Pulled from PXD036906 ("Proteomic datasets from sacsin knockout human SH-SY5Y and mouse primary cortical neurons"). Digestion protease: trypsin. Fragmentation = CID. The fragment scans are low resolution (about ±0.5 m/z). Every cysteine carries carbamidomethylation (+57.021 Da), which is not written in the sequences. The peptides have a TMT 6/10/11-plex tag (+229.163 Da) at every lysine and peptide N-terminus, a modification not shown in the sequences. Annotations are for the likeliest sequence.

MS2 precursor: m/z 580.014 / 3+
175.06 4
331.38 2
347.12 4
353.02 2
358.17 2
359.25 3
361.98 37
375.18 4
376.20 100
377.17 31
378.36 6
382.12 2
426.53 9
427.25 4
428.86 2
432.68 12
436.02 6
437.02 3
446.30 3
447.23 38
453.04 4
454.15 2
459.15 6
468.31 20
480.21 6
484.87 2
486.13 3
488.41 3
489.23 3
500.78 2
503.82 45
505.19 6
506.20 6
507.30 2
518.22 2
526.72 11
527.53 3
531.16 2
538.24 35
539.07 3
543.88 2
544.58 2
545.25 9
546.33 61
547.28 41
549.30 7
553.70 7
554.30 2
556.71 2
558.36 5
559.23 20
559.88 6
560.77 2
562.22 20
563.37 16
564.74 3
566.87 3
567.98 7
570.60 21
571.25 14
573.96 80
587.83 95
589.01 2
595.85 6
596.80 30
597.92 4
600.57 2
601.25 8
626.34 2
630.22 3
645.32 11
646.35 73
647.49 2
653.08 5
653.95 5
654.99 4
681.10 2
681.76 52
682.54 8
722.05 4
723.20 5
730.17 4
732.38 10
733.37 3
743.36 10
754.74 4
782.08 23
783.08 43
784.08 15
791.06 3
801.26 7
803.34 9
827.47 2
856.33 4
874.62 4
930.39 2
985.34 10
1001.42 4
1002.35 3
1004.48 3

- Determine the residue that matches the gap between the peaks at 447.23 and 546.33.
  It works out to 99.10, which fits valine (V) (residue mass 99.07).

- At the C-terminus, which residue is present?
  K = lysine.

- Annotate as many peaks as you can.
  376.20: y1 +K | 447.23: y2 +A | 546.33: y3 +V | 645.32: y4 +V | 732.38: y5 +S | 803.34: y6 +A | 874.62: y7 +A | 626.34: b4 | 432.68: b6^2 +HT | 468.31: b7^2 +A | 503.82: b8^2 +A | 596.80: b10^2 +SV | 646.35: b11^2 +V | 681.76: b12^2 +A | 538.24: b9-H2O^2 | 587.83: b10-H2O^2 | 573.96: precursor-H2O^3 | 377.17: y1+i | 733.37: y5+i

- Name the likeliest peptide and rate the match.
  AEPVHTAASVVAK
ID confidence: very strong

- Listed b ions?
  b4, b6, b7, b8, b10, b11 and b12.

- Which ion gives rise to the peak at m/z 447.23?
  The peak at m/z 447.23 is y2: the last 2 residues (AK), charge 1+.

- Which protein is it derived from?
  Mitogen-activated protein kinase 7 (Mapk7, Q9WVS8), residues 23 to 35.